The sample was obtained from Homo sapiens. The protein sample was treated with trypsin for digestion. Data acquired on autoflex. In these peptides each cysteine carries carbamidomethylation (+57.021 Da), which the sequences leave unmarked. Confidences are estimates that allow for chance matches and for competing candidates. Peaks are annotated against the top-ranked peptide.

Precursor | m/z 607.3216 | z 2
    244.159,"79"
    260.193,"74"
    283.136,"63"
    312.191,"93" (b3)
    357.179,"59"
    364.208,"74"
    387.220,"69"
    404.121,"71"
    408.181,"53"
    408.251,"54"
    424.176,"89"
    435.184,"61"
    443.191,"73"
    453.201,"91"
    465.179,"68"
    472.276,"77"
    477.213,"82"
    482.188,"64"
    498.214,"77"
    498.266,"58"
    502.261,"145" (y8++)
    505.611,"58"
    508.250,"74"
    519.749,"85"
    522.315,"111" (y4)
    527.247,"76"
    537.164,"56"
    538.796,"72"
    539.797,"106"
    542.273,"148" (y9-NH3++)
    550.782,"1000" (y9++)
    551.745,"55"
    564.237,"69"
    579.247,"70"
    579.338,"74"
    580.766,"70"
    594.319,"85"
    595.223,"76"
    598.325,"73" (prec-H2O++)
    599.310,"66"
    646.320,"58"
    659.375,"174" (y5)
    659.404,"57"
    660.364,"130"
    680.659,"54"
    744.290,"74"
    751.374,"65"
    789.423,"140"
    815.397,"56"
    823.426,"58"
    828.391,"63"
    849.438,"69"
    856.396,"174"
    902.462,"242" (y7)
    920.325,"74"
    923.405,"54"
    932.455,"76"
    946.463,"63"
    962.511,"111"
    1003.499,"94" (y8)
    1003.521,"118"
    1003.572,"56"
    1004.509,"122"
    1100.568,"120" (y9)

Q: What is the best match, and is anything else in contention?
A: IPTNEHLRPH (prob. 98%)